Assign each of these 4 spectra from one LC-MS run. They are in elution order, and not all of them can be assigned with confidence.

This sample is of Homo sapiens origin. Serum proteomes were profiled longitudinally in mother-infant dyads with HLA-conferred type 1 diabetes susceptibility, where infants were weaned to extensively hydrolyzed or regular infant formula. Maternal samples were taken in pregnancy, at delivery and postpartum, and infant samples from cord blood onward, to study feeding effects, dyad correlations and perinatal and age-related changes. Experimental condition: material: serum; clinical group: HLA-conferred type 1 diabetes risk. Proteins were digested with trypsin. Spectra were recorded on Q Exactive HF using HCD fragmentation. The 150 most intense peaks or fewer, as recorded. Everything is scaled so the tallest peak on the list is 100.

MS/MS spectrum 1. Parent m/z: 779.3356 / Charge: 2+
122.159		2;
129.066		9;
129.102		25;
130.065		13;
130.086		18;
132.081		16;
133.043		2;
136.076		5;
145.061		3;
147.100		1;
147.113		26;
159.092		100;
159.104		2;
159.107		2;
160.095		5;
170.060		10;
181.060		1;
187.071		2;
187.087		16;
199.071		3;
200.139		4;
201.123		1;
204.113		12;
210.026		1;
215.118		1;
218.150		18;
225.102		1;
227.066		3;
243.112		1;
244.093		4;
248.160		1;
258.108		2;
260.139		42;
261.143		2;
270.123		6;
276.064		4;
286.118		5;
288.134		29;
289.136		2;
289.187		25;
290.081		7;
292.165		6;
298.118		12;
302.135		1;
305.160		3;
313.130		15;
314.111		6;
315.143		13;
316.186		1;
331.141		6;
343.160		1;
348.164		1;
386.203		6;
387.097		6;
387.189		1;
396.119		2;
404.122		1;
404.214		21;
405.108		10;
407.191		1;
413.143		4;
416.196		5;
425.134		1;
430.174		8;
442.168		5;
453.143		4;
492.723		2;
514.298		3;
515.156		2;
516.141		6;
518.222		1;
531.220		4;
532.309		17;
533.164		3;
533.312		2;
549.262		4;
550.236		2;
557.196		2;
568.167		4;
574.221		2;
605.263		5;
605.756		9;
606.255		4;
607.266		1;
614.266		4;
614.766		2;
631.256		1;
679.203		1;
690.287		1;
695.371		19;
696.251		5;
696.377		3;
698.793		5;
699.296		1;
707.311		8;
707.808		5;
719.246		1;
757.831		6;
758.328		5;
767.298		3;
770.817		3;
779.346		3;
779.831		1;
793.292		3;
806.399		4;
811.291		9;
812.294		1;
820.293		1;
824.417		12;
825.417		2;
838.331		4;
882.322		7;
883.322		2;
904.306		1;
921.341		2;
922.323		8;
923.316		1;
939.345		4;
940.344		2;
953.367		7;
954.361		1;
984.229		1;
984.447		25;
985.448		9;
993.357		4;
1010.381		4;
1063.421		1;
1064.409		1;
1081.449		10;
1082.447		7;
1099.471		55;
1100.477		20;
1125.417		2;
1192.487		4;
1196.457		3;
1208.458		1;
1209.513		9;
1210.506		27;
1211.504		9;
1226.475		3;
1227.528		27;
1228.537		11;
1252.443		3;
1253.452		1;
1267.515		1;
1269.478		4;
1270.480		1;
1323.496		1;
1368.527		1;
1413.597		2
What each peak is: nothing assigned
Candidate peptides: no reliable match

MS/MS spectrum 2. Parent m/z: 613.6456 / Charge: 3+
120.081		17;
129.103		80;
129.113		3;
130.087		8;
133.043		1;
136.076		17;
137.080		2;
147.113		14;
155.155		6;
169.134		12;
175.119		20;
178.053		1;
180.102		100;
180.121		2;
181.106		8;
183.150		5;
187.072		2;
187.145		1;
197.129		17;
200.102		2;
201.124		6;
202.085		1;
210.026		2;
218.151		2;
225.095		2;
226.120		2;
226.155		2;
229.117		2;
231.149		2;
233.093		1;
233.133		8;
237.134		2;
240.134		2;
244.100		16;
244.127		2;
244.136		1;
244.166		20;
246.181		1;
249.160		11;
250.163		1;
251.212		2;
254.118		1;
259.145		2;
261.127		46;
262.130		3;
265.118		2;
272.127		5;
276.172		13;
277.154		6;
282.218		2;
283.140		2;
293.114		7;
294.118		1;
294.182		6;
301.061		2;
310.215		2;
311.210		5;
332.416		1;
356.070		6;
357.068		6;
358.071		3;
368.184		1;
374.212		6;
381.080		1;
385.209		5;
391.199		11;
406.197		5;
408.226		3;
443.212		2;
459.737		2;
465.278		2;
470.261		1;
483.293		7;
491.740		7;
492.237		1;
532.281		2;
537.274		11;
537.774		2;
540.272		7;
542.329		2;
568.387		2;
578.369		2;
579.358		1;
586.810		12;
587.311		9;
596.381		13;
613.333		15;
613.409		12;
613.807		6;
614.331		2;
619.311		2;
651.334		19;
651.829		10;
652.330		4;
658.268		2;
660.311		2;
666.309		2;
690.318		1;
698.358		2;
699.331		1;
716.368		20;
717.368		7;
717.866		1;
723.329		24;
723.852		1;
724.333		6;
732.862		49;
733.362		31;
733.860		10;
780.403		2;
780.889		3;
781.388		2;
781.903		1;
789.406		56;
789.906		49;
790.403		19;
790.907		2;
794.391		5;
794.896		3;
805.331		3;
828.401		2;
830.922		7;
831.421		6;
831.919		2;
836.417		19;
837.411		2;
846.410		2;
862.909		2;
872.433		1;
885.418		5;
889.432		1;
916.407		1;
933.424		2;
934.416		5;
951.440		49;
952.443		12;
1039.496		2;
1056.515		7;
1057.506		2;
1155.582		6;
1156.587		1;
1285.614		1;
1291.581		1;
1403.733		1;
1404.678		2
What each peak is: nothing assigned
Candidate peptides: none found

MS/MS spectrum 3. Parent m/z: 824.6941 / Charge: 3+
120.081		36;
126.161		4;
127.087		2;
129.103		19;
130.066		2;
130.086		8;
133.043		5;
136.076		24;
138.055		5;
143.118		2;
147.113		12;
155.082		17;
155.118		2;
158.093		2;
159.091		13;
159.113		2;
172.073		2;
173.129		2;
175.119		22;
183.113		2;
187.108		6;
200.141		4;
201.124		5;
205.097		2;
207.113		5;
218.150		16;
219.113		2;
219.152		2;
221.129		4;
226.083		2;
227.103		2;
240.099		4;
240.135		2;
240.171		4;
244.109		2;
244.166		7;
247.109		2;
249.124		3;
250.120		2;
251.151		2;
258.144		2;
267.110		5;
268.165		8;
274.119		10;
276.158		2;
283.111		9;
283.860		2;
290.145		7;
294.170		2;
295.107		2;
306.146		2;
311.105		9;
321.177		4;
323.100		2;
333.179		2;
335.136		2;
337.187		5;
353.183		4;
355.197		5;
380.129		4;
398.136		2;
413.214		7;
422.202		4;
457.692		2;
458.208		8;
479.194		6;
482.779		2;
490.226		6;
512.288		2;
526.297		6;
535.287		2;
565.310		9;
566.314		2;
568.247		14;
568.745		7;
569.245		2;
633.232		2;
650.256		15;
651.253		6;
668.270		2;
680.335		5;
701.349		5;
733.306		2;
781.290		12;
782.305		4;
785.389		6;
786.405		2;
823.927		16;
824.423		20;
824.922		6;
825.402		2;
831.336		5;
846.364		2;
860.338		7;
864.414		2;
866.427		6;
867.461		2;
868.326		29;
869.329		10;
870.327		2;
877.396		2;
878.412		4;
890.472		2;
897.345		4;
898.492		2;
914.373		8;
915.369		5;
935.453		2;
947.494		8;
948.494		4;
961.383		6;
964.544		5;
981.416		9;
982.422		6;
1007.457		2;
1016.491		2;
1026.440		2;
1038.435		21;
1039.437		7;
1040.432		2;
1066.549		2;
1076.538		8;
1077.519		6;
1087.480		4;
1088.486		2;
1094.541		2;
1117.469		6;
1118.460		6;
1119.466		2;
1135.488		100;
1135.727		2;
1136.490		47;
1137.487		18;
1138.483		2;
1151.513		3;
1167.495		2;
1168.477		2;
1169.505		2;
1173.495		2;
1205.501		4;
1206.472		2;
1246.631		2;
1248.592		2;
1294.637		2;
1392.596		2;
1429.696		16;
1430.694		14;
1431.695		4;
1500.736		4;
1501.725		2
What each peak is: nothing assigned
Candidate peptides: none found

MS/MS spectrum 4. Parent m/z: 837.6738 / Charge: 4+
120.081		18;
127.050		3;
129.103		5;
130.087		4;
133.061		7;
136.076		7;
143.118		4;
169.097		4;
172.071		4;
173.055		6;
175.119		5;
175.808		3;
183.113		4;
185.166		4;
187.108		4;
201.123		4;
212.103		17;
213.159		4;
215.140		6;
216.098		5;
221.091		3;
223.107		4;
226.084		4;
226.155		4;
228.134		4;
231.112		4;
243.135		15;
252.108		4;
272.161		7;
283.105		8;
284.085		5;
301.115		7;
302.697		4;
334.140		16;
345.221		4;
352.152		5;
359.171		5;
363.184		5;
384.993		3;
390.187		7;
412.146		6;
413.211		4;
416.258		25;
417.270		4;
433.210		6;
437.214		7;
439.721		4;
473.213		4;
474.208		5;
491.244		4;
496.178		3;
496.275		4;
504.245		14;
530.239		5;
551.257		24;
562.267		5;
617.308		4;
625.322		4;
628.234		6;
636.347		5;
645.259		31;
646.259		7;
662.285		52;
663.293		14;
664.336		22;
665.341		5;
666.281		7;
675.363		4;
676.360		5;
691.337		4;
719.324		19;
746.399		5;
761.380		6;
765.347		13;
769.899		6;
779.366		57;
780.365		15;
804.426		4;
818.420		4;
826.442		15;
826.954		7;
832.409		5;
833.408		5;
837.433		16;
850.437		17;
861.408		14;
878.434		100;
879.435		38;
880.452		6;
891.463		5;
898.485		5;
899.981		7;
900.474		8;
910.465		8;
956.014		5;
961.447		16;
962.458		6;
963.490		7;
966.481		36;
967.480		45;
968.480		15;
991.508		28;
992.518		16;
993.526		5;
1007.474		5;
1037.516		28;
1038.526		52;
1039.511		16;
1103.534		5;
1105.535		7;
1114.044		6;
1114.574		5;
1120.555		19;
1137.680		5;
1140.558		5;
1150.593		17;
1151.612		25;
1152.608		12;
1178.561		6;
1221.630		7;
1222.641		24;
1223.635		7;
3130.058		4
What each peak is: nothing assigned
Candidate peptides: no peptide assigned
Some peaks fit a peptide that may have been co-isolated: SYTVAIAGYALAQMGR/2 at m/z 836.43, with y1 175.12, b3 352.15, y3 363.18, y6 675.36, y7 746.40, y9 966.48, y10 1037.52